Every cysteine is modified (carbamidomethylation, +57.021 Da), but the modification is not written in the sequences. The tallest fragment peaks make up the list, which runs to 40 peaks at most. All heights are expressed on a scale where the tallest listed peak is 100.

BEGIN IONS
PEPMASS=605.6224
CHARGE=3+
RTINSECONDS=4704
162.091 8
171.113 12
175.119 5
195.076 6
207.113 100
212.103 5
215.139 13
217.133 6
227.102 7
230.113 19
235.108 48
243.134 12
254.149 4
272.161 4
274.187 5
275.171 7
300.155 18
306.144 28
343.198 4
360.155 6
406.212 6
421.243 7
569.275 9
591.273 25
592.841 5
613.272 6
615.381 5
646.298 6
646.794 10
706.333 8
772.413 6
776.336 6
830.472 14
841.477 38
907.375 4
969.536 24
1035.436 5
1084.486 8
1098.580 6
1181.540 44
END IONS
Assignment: SFAVTQPGSSFHYMGAK
Probability: 99%
Also possible: -
Modifications: none; Error: -0.2 ppm; Explained intensity: 62%; Bonds covered: 8 of 16; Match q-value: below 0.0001; Protein match: Sulfonate ABC transporter, periplasmic sulfonate-binding protein (SPO3620, Q5LME3); Residues: 141-157
Annotated peaks: {"internal-AV": 171.113, "a2+": 207.113, "internal-TQ-H2O": 212.103, "internal-TQ": 230.113, "b2+": 235.108, "internal-AVT-H2O": 254.149, "internal-AVT": 272.161, "y3+": 275.171, "b3+": 306.144, "y4+": 406.212, "y5+": 569.275, "y11++": 591.273, "internal-PGSSFH": 613.272, "y12-H2O++": 646.298, "y12-NH3++": 646.794, "y6+": 706.333, "y10+": 1084.486, "y11+": 1181.540}

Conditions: Species listed for the study: Alteromonas macleodii and Ruegeria pomeroyi DSS-3. The sample: strain: DSS-3; material: cells; medium: glucose + acetate. The proteins were cleaved with trypsin. Instrument: Orbitrap Fusion.